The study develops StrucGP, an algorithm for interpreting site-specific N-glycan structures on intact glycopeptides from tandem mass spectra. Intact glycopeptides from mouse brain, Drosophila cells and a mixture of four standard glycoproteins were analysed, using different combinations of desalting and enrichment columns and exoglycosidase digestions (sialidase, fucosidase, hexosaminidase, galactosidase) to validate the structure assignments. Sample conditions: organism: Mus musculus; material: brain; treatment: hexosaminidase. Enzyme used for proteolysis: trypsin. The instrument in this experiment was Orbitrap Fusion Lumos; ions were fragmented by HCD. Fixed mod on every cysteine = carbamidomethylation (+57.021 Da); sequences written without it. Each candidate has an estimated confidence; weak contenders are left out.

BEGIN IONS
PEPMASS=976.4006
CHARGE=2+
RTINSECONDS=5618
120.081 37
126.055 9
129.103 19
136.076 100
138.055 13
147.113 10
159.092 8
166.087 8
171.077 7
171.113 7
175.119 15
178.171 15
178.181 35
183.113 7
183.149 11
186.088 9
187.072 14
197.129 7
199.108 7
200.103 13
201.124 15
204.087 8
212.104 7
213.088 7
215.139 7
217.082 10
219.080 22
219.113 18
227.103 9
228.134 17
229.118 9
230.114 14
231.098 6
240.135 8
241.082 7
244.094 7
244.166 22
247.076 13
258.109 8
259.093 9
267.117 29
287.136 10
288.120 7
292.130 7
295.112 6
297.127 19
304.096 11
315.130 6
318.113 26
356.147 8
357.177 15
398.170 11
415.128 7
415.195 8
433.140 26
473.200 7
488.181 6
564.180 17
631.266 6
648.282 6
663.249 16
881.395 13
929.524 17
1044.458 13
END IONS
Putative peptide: DMGEMVTQGQTDAQYMF (prob. 0.90)
Modified residues: none; Formula: C81H122N20O30S3; Error: +3.5 ppm; Cleavages seen: 7 of 16; Observed mass: 1950.787 Da; Termini: one end was not made by the enzyme
Fragment annotation:
| m/z | ion |
|---|---|
| 166.09 | y1 |
| 297.13 | y2 |
| 247.08 | b2 |
| 304.10 | b3 |
| 433.14 | b4 |
| 564.18 | b5 |
| 663.25 | b6 |
| 415.13 | b4-H2O |
| 219.08 | a2 |
| 287.14 | int. TQG |
| 288.12 | int. TDA |
| 315.13 | int. DAQ |
| 318.11 | int. MGE |
| 415.20 | int. TQGQ |
| 120.08 | Imm-F |
| 136.08 | Imm-Y |